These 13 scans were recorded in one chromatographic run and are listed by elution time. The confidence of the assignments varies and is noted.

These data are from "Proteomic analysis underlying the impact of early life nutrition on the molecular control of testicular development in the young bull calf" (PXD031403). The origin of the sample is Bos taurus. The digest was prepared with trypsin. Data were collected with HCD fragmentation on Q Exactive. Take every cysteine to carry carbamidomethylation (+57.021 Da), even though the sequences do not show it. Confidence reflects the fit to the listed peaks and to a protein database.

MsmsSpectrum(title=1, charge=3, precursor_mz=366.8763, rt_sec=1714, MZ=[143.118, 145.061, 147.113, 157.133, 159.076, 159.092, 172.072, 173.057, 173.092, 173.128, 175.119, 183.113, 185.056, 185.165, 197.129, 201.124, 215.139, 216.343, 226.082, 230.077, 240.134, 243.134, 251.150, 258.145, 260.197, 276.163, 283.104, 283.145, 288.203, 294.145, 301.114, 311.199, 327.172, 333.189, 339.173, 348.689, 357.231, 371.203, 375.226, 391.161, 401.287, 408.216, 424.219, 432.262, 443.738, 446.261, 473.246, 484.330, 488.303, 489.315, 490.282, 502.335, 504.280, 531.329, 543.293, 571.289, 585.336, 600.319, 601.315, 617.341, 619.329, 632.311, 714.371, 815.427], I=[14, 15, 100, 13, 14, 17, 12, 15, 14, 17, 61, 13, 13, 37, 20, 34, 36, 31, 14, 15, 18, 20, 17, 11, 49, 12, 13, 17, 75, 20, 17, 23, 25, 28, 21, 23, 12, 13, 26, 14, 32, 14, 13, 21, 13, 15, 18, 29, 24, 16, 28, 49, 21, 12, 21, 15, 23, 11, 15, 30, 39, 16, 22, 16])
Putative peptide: VLATETLSHK (99%)
Cleavages seen: 6 of 9; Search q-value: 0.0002
Peak identities:
| m/z | ion |
|---|---|
| 147.11 | y1 |
| 185.17 | a2 |
| 348.69 | y6-H2O^2 |
| 585.34 | y5 |
| 714.37 | y6 |
| 815.43 | y7 |
| 408.22 | y7^2 |
| 371.20 | y3 |
| 443.74 | y8^2 |

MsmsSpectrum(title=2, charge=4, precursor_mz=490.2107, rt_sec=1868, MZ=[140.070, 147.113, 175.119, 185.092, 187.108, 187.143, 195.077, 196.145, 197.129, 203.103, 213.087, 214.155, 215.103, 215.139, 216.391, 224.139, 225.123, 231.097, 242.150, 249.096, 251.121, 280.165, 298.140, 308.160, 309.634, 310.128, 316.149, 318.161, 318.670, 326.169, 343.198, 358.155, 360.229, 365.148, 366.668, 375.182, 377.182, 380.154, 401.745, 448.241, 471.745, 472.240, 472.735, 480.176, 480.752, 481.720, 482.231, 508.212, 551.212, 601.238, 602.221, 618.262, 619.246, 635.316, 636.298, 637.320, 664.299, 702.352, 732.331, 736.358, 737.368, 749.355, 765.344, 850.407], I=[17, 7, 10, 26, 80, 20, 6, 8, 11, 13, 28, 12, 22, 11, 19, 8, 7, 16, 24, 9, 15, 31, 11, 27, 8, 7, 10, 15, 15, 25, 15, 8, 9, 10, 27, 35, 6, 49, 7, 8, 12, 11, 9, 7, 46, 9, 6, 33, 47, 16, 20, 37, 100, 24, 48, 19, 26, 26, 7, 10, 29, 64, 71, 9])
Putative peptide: ANHYDPEEDEEYYRK (60%)
Peak identities:
| m/z | ion |
|---|---|
| 601.24 | b5 |
| 147.11 | y1 |

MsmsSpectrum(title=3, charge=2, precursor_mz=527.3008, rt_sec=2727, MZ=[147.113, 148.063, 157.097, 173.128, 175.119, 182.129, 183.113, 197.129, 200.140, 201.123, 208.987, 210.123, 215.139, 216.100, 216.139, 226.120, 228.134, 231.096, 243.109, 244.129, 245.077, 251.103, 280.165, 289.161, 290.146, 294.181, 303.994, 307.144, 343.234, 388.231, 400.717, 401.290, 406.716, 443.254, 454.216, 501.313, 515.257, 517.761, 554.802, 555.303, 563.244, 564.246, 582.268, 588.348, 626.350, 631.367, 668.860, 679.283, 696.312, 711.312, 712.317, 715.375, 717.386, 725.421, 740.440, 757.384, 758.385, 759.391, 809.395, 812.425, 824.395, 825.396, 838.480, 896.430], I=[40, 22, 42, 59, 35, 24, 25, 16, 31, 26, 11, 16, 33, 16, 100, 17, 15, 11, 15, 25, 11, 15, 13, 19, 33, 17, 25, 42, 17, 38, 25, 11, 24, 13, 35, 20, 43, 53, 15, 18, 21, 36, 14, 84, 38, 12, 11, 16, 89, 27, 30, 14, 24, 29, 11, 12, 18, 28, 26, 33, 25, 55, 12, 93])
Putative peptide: NTIVPADPVK (90%)
Cleavages seen: 5 of 9; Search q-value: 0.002; Protein match: DNA annealing helicase and endonuclease ZRANB3 (ZRANB3, E1BB03)
Peak identities:
| m/z | ion |
|---|---|
| 147.11 | y1 |
| 626.35 | y6 |
| 725.42 | y7 |
| 343.23 | y3 |
| 216.10 | b2 |

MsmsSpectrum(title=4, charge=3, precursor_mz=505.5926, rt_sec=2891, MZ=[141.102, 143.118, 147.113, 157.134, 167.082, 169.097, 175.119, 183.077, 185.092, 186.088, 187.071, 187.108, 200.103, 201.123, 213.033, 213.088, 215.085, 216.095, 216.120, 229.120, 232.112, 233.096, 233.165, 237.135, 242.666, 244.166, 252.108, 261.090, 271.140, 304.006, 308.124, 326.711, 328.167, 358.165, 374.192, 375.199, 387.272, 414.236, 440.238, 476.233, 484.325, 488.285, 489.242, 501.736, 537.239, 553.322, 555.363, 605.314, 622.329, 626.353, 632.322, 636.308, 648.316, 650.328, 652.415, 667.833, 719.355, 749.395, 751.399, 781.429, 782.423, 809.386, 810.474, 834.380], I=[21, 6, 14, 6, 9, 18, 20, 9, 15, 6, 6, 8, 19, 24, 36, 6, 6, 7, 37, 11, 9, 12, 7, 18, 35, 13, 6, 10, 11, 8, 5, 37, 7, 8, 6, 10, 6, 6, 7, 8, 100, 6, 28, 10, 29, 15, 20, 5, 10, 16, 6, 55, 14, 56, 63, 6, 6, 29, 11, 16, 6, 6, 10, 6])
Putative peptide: VGLSGVPADACAAAQK (90%)
Cleavages seen: 7 of 15; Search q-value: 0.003; Protein match: N-acylneuraminate cytidylyltransferase (CMAS, Q3SZM5)
Peak identities:
| m/z | ion |
|---|---|
| 648.32 | y6 |
| 147.11 | y1 |
| 501.74 | y10^2 |
| 488.29 | y5 |
| 834.38 | y8 |
| 719.36 | y7 |
| 414.24 | b5 |
Further peaks fit a co-eluting peptide: EMIFNAER (2+), giving y1 175.12, b2 261.09, y3 375.20, y4 489.24, y5 636.31, y6 749.40

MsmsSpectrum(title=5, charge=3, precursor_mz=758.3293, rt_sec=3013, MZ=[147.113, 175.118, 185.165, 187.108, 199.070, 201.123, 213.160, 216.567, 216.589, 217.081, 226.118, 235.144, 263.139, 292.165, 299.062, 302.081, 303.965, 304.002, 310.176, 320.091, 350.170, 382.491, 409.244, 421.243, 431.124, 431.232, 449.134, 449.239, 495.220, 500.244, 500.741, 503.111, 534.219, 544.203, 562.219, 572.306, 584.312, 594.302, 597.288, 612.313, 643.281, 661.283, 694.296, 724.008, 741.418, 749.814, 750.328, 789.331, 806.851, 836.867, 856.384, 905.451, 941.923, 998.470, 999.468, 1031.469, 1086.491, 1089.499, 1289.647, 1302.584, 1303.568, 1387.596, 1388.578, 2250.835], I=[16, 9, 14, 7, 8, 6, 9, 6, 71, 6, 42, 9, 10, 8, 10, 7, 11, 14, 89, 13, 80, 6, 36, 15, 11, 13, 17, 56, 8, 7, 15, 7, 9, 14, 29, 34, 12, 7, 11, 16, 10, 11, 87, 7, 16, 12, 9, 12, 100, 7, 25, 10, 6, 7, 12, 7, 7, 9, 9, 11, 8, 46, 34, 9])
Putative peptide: DGM[Oxidation]ELVPQPGDSASLCQCHR (90%)
Cleavages seen: 6 of 19; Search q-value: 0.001; Protein match: Protein O-glucosyltransferase 3 (POGLUT3, A0ABI0NR43)
Peak identities:
| m/z | ion |
|---|---|
| 806.85 | y14^2 |
| 694.30 | y12^2 |
| 1387.60 | y12 |
| 562.22 | b5 |
| 856.38 | y15^2 |
| 449.13 | b4 |
| 544.20 | b5-H2O |
| 320.09 | b3 |
| 749.81 | y13-NH3^2 |
| 661.28 | b6 |
| 597.29 | b6-CH4SO |
| 431.12 | b4-H2O |
| 643.28 | b6-H2O |
| 534.22 | a5 |
| 175.12 | y1 |
| 495.22 | int. PQPGD |
| 302.08 | b3-H2O |

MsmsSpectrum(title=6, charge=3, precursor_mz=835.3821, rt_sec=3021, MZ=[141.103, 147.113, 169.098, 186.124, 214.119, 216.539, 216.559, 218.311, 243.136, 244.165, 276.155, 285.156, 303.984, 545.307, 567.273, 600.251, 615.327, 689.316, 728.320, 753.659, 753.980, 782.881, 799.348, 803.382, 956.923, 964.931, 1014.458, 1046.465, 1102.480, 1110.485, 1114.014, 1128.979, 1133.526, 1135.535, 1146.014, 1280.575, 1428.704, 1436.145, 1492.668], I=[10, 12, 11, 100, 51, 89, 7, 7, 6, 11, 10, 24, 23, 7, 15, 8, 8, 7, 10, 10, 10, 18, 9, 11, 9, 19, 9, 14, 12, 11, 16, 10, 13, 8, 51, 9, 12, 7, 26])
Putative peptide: NVAQYNANHPDFPM[Oxidation]QSEQLER (90%)
Cleavages seen: 7 of 20; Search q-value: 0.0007; Protein match: Cytoplasmic dynein 1 heavy chain 1 (DYNC1H1, E1BDX8)
Peak identities:
| m/z | ion |
|---|---|
| 186.12 | a2 |
| 214.12 | b2 |
| 1146.01 | y19^2 |
| 1492.67 | y12 |
| 285.16 | b3 |
| 964.93 | y16^2 |
| 1114.01 | y19-CH4SO^2 |
| 567.27 | y9^2 |
| 1046.47 | y17^2 |
| 1133.53 | y9 |
| 1110.49 | y18^2 |
| 799.35 | b14-H2O^2 |
| 1014.46 | y17-CH4SO^2 |
| 689.32 | y11-H2O^2 |
| 545.31 | y4 |
| 243.14 | int. LE |

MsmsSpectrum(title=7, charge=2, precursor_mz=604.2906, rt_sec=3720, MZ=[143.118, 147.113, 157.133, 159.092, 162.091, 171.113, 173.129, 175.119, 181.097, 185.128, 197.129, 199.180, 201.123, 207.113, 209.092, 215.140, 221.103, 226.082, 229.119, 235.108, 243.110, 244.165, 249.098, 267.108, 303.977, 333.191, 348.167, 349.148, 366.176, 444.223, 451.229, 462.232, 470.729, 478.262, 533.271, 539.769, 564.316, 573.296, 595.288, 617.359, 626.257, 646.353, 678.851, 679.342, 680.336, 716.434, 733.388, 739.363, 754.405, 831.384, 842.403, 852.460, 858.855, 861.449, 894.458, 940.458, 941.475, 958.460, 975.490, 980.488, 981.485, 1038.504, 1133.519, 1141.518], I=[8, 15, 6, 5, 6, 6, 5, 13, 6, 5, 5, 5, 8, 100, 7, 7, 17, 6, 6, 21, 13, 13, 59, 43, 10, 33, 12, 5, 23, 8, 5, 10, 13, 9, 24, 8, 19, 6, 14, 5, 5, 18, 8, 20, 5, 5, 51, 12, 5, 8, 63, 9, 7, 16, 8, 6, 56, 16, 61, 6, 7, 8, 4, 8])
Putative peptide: EHVYDLFER (99%)
Cleavages seen: 7 of 8; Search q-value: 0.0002; Protein match: Spliceosome associated factor 3, U4/U6 recycling protein (SART3, A0ABI0NTJ2)
Peak identities:
| m/z | ion |
|---|---|
| 842.40 | y6 |
| 249.10 | b2-H2O |
| 941.48 | y7 |
| 267.11 | b2 |
| 366.18 | b3 |
| 679.34 | y5 |
| 564.32 | y4 |
| 595.29 | parent-H2O^2 |
| 175.12 | y1 |
| 348.17 | b3-H2O |
| 462.23 | y7-H2O^2 |
| 539.77 | y8^2 |
| 451.23 | y3 |
| 626.26 | b5-H2O |

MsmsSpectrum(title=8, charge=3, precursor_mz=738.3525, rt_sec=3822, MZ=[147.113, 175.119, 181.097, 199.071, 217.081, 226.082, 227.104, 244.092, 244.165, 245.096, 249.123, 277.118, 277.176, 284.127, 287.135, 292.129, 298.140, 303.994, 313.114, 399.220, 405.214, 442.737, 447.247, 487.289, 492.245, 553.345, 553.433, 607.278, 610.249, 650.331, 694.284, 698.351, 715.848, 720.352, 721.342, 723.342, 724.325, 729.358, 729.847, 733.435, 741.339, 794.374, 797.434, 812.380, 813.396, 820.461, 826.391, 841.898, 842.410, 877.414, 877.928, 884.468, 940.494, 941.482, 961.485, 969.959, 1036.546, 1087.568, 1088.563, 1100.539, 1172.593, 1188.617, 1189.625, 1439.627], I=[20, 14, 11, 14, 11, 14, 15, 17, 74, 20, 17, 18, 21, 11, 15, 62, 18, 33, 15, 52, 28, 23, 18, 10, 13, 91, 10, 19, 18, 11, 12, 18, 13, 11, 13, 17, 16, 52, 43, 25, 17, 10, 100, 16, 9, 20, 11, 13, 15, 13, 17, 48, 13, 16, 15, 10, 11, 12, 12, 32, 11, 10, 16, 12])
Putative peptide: ENSPEALAETASESPM[Oxidation]PPLAR (90%)
Cleavages seen: 8 of 20; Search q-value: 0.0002; Protein match: Na(+)/H(+) exchange regulatory cofactor NHE-RF1 (NHERF1, Q3SZK8)
Peak identities:
| m/z | ion |
|---|---|
| 797.43 | y7 |
| 553.35 | y5 |
| 399.22 | y7^2 |
| 884.47 | y8 |
| 1100.54 | y10 |
| 733.44 | y7-CH4SO |
| 442.74 | y8^2 |
| 277.18 | y5^2 |
| 820.46 | y8-CH4SO |
| 298.14 | int. PEA |
| 610.25 | b6-H2O |
| 741.34 | b7 |
| 244.09 | b2 |
| 812.38 | b8 |
| 313.11 | b3-H2O |
| 175.12 | y1 |
| 226.08 | b2-H2O |
| 1036.55 | y10-CH4SO |
| 794.37 | b8-H2O |

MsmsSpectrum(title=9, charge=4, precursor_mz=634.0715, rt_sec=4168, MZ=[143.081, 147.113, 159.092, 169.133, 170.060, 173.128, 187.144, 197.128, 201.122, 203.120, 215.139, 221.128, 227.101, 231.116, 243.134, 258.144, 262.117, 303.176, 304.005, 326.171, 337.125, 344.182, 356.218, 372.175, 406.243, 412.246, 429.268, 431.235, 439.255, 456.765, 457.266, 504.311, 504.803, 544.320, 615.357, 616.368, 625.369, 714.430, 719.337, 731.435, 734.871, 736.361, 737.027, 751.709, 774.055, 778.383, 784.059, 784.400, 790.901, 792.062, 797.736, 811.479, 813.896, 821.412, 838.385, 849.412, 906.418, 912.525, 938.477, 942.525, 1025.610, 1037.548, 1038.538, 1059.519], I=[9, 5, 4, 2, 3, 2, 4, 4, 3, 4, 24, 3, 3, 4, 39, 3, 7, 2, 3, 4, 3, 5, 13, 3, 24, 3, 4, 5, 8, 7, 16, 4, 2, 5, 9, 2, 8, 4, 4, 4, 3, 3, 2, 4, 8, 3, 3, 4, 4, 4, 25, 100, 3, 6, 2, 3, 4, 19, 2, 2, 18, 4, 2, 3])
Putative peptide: AAALRPEEDGAFRPSEAFETLQK (90%)
Cleavages seen: 7 of 22; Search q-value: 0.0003; Protein match: Cytoskeleton associated protein 4 (CKAP4, F1ME65)
Peak identities:
| m/z | ion |
|---|---|
| 797.74 | y21^3 |
| 143.08 | b2 |
| 774.06 | y20^3 |
| 821.41 | y22^3 |
| 147.11 | y1 |
| 790.90 | y14^2 |
| 258.14 | y2-NH3 |
| 736.36 | y19^3 |
| 849.41 | b16^2 |

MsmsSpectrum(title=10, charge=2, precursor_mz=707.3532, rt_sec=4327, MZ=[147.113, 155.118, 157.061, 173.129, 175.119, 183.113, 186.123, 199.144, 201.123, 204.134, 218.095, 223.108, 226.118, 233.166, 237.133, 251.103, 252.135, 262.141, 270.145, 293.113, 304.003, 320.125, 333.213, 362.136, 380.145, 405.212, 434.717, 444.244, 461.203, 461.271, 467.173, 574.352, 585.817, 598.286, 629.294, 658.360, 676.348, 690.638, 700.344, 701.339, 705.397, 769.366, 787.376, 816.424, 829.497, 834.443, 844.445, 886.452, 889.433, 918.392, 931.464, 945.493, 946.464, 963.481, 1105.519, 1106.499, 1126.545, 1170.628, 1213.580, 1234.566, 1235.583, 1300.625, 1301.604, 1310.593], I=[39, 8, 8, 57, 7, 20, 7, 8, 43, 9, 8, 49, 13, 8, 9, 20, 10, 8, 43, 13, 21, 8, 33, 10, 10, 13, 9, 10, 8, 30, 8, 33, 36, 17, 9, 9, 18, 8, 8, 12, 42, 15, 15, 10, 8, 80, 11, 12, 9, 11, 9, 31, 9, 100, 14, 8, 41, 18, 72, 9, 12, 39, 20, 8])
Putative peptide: LSSYEEMLQSVK (99%)
Cleavages seen: 10 of 11; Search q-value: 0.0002; Protein match: Exocyst complex component 1 (EXOC1, F1MC63)
Peak identities:
| m/z | ion |
|---|---|
| 963.48 | y8 |
| 834.44 | y7 |
| 1213.58 | y10 |
| 173.13 | a2 |
| 223.11 | int. SY-CO |
| 201.12 | b2 |
| 270.15 | b3-H2O |
| 705.40 | y6 |
| 1126.55 | y9 |
| 147.11 | y1 |
| 1300.63 | y11 |
| 333.21 | y3 |
| 574.35 | y5 |
| 461.27 | y4 |
| 251.10 | int. SY |
| 183.11 | b2-H2O |
| 598.29 | y10-H2O^2 |
| 293.11 | int. YE |
| 816.42 | y7-H2O |
| 444.24 | y4-NH3 |
| 380.15 | int. SYE |
| 362.14 | int. SYE-H2O |
| 946.46 | y8-NH3 |
Further peaks fit a co-eluting peptide: HTFSGVASVESSSGEAFHVGK (3+), giving y2 204.13, b7 700.34, b8 787.38, y9 931.46, y12 1234.57

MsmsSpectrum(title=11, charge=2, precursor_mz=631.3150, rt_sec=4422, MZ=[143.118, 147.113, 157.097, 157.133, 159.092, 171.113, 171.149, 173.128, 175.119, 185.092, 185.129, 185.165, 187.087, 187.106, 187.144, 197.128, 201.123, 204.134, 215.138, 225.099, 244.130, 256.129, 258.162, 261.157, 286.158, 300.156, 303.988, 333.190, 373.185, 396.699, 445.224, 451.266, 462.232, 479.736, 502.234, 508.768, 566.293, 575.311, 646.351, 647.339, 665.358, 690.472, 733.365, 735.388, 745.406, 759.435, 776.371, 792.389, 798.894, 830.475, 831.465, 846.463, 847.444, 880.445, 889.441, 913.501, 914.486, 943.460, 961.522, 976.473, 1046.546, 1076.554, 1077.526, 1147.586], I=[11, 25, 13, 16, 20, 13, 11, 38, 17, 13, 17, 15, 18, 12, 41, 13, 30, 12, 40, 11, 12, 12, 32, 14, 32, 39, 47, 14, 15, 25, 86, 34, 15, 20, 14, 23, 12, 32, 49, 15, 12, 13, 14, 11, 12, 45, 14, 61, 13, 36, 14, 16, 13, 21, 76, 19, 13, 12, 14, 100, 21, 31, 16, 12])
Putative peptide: VWSPPEDYRL (99%)
Cleavages seen: 5 of 9; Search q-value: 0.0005; Protein match: Large ribosomal subunit protein uL13m (MRPL13, Q3SYS1)
Peak identities:
| m/z | ion |
|---|---|
| 976.47 | y8 |
| 445.22 | y7^2 |
| 889.44 | y7 |
| 792.39 | y6 |
| 451.27 | y3 |
| 286.16 | b2 |
| 258.16 | a2 |
| 396.70 | y6^2 |
| 479.74 | y8-H2O^2 |
| 159.09 | imm. W |
| 373.19 | b3 |
| 566.29 | y4 |
Further peaks fit a co-eluting peptide: LADMALALESAR (2+), giving y1 175.12, b2 185.13, b3 300.16, y3 333.19, y4 462.23, b5 502.23, y5 575.31, y6 646.35, y7 759.44, y8 830.48

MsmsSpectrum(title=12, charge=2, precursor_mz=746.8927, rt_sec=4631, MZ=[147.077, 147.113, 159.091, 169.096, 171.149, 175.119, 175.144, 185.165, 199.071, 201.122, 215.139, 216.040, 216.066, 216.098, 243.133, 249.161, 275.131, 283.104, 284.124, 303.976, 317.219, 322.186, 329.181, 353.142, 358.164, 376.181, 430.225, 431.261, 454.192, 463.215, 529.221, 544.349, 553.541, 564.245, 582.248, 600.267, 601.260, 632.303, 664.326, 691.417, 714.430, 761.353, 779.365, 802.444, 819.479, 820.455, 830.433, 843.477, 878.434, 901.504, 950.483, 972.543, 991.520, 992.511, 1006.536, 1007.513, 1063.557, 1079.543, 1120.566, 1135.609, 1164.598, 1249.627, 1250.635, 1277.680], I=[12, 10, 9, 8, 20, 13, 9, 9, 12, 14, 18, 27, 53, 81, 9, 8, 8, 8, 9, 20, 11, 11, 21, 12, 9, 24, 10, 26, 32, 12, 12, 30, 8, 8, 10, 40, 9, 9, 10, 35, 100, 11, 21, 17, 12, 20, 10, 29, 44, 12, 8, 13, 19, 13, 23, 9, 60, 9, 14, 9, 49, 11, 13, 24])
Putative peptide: SQLTGYEPPVVFR (99%)
Cleavages seen: 8 of 12; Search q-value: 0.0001; Protein match: Biosis of lysosomal organelles complex 1 subunit 4 (BLOC1S4, Q0VCC3)
Peak identities:
| m/z | ion |
|---|---|
| 714.43 | y6 |
| 216.10 | b2 |
| 1063.56 | y9 |
| 1164.60 | y10 |
| 843.48 | y7 |
| 1277.68 | y11 |
| 1006.54 | y8 |
| 329.18 | b3 |
| 779.37 | b7 |
| 175.12 | y1 |
| 199.07 | b2-NH3 |
| 761.35 | b7-H2O |
| 322.19 | y2 |
| 430.23 | b4 |
| 632.30 | b6-H2O |

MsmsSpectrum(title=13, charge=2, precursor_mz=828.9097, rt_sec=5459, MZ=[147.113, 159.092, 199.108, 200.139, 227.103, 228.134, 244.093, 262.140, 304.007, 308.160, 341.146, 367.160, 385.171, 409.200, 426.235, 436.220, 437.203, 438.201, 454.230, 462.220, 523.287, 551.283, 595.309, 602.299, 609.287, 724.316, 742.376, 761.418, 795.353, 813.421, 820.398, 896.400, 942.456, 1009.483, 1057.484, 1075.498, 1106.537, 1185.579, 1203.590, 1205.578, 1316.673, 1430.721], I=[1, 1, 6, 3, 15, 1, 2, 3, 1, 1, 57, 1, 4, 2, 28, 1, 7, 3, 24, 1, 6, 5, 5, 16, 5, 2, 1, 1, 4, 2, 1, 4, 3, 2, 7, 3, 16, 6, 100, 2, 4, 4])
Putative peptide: EPQPVEEEKSISER (50%)
Peak identities:
| m/z | ion |
|---|---|
| 1106.54 | y9 |
| 227.10 | b2 |
| 523.29 | a5 |
| 199.11 | a2 |
| 551.28 | b5 |
| 1430.72 | y12 |
| 1205.58 | y10 |
| 820.40 | parent-NH3^2 |